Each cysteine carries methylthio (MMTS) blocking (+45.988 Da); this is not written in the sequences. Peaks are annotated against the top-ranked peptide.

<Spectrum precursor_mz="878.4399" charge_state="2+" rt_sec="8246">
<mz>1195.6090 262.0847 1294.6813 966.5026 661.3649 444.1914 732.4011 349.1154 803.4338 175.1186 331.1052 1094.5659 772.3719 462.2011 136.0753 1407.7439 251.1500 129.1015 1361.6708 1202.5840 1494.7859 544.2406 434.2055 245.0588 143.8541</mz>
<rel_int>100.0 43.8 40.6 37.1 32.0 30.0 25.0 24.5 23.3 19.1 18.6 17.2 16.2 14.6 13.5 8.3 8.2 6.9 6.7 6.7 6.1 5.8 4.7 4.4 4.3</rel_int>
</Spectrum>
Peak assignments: y1 +R (175.1186); y5 (661.3649); y6 +A (732.4011); y7 +A (803.4338); y8 +Y (966.5026); y9 +Q (1094.5659); y10 +T (1195.6090); y11 +V (1294.6813); y12 +L (1407.7439); y13 +S (1494.7859); b2 +M[Oxidation]N (262.0847); b3 +S (349.1154); b4 +L (462.2011); y3-NH3 (434.2055); b2-NH3 (245.0588); b3-H2O (331.1052); b4-H2O (444.1914); b5-NH3 (544.2406); b7-H2O (772.3719); immonium Y (136.0753)
Match: M[Oxidation]NSLVTQYAAPLFER, probability 0.99
Formula: C78H122N20O24S
Theoretical neutral mass: 1754.8662 Da
Mass error: -0.5 ppm
Matched intensity: 94%
From protein: Fatty acid elongase 2 (ELO2, P25358)
Position in protein: 1-15
Observed mass: 1754.865 Da

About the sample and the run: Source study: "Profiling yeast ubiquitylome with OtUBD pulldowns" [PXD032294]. The origin of the sample is Saccharomyces cerevisiae. Sample conditions: material: whole cell lysate, affinity pulldown eluate; medium: YPD; time: mid-exponential phase. The protease used was trypsin. Instrument used: Q Exactive.